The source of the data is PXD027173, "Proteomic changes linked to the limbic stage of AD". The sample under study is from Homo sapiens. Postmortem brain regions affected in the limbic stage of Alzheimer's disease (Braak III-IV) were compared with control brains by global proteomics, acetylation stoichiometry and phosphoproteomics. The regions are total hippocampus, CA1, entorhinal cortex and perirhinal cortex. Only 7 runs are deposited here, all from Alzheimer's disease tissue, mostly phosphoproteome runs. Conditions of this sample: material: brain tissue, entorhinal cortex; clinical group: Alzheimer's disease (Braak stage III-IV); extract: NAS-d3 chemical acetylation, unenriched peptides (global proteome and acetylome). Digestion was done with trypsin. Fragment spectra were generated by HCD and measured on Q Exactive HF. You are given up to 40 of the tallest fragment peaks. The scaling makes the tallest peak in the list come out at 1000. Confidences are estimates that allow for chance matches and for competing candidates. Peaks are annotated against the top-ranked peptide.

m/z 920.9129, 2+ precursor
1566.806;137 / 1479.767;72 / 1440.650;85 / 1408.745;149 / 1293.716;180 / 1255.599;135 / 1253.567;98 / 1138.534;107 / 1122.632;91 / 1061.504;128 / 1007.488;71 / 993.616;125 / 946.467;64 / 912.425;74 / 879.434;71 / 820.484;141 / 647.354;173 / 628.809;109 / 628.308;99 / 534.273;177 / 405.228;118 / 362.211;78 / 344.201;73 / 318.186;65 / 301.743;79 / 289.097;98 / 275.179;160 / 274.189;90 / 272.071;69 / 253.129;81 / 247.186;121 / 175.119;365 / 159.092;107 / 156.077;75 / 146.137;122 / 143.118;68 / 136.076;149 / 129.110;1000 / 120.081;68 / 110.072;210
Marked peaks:
136.076: immonium Y
159.092: immonium W
175.119: y1
272.071: b2-NH3
289.097: b2
879.434: y7
1007.488: y8
1138.534: y9
1253.567: y10
Rank 1: QC[Carbamidomethyl]LWDMQAENIYNR (90%)
Mods: carbamidomethylation on C2
Mass error: +4.3 ppm
Backbone bonds with an ion: 6 of 13
Protein match: Cytoplasmic dynein 1 heavy chain 1 (DYNC1H1, Q14204)
Location: 1058-1071